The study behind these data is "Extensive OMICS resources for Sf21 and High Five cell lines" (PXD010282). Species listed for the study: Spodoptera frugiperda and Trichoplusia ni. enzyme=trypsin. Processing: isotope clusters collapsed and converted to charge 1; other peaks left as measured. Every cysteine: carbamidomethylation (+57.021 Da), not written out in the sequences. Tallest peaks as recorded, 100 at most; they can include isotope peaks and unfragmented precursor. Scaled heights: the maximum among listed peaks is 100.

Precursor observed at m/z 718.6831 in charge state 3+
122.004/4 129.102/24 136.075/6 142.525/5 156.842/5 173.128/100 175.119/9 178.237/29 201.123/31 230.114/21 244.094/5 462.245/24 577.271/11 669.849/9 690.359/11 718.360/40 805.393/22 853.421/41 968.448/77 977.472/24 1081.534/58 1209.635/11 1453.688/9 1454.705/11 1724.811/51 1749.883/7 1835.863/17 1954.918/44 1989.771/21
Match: SITQDGVDEKIDYLDTWR
Reliability: 0.99
Modified residues: none
Molecular formula: C94H144N24O34
Theoretical neutral mass: 2153.0277 Da
Error: -0.1 ppm
Intensity explained: 74%
Bonds covered: 13 of 17
Source protein: Uncharacterized protein LOC113500244 (LOC113500244, A0A7E5W8D7)
Position in protein: 129-146
Protein's organism: Trichoplusia ni
Observed mass: 2153.027 Da
Specificity: one end was not made by the enzyme
Assignments: [(173.13, "a2"), (968.45, "y7"), (1081.53, "y8"), (1724.81, "y14"), (853.42, "y6"), (201.12, "b2"), (977.47, "y16^2"), (462.25, "y3"), (805.39, "y13^2"), (230.11, "int TQ"), (1835.86, "y15-NH3"), (1209.64, "y9"), (690.36, "y5"), (577.27, "y4"), (1453.69, "y11"), (175.12, "y1"), (669.85, "y10^2"), (136.08, "Y immonium"), (244.09, "int QD")]